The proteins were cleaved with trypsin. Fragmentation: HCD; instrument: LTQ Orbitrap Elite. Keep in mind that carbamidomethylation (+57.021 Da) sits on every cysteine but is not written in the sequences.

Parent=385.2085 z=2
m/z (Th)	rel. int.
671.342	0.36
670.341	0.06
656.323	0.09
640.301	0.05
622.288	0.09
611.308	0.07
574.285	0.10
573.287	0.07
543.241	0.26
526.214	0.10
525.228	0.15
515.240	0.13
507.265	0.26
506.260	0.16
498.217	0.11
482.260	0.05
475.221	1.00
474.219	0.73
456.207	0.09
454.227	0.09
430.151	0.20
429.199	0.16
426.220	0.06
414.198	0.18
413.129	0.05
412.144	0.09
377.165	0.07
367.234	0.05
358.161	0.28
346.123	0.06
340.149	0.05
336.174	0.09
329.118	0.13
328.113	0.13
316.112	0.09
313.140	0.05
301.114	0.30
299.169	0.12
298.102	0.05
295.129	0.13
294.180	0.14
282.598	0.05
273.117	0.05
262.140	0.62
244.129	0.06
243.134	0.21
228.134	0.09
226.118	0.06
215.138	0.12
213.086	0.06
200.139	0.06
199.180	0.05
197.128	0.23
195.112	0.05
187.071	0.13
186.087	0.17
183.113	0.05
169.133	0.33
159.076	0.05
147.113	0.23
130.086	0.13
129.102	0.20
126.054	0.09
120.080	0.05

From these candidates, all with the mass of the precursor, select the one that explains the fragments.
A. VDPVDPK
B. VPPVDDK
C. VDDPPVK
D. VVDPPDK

Chosen: B (VPPVDDK). Per candidate, the matched b and y ions number 2 for A, 7 for B, 2 for C and 3 for D.

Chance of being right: 98%
Labelled peaks:
129.102: y1-H2O
130.086: y1-NH3
147.113: y1
169.133: a2
197.128: b2
244.129: y2-H2O
262.140: y2
294.180: b3
377.165: y3
573.287: y5
670.341: y6